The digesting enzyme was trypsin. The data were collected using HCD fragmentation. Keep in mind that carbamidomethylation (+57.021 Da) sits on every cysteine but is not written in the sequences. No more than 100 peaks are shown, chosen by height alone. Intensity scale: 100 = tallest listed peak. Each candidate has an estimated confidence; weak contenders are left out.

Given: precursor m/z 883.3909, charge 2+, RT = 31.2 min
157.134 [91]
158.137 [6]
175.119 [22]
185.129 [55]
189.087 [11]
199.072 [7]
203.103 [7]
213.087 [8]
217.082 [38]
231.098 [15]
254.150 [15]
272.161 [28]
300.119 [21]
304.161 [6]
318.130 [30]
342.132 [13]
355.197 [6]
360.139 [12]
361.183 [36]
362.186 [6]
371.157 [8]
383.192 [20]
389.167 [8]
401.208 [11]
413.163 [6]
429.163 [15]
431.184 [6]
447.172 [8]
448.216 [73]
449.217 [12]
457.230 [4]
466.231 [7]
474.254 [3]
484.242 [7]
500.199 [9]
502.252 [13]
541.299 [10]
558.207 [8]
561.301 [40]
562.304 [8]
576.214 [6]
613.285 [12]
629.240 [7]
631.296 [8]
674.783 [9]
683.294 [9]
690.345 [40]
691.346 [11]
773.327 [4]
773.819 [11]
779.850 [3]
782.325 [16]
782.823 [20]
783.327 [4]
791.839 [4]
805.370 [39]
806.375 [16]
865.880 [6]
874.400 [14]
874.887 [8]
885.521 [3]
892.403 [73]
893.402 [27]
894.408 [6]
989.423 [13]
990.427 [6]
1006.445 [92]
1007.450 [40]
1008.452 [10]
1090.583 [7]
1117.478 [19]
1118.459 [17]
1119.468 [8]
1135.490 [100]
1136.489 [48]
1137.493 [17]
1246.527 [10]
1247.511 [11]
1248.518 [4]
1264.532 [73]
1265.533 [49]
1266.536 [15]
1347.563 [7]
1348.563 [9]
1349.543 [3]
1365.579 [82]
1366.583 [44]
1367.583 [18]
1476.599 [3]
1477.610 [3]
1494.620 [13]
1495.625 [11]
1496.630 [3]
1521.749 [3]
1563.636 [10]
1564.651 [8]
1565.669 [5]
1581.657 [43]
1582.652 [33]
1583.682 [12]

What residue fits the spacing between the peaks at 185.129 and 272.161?
The gap amounts to 87.032; the matching residue is serine (S) at residue mass 87.032.

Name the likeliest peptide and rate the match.
AISETEENSDELSGER
Confidence: 0.99

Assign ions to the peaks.
1135.490 (y10); 1006.445 (y9); 157.134 (a2); 1365.579 (y12); 1264.532 (y11); 892.403 (y8); 448.216 (y4); 185.129 (b2); 1265.533 (y11 isotope); 1136.489 (y10 isotope); 1366.583 (y12 isotope); 1581.657 (y14); 1007.450 (y9 isotope); 690.345 (y6); 561.301 (y5); 805.370 (y7); 217.082 (int(SE)); 361.183 (y3); 1582.652 (y14 isotope); 318.130 (int(SET)); 272.161 (b3); 893.402 (y8 isotope); 175.119 (y1); 300.119 (int(SET-H2O)); 383.192 (b4-H2O); 782.823 (y14-NH3^2); 1117.478 (y10-H2O); 1367.583 (y12 2nd isotope); 1137.493 (y10 2nd isotope); 1118.459 (y10-NH3); 782.325 (y14-H2O^2); 806.375 (y7 isotope); 1266.536 (y11 2nd isotope); 254.150 (b3-H2O); 231.098 (int(ET)); 1494.620 (y13); 502.252 (b5); 989.423 (y9-NH3); 342.132 (int(ETE-H2O)); 360.139 (int(ETE)); 449.217 (y4 isotope); 613.285 (b6-H2O); 1495.625 (y13 isotope); 691.346 (y6 isotope); 1247.511 (y11-NH3); 189.087 (int(SE-CO)); 401.208 (b4); 1246.527 (y11-H2O); 1563.636 (y14-H2O); 1008.452 (y9 2nd isotope); 1348.563 (y12-NH3); 683.294 (y12^2); 674.783 (y12-NH3^2); 1564.651 (y14-H2O isotope); 447.172 (int(SETE)); 213.087 (int(ET-H2O)); 631.296 (b6); 874.887 (p-NH3^2); 562.304 (y5 isotope); 1119.468 (y10-NH3 isotope); 484.242 (b5-H2O); 199.072 (int(SE-H2O)); 203.103 (int(ET-CO)); 1347.563 (y12-H2O); 990.427 (y9-NH3 isotope); 158.137 (a2 isotope); 362.186 (y3 isotope); 894.408 (y8 2nd isotope); 304.161 (y2); 1248.518 (y11-NH3 isotope); 783.327 (y14-NH3^2 isotope); 474.254 (a5); 1496.630 (y13 2nd isotope)

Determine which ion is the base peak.
m/z 1135.490 represents y10, namely the last 10 residues (ENSDELSGER), charge 1+.

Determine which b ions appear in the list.
b2, b3, b4, b5 and b6.

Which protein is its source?
E3 ubiquitin-protein ligase Mdm2 (MDM2, Q00987), residues 164 to 179.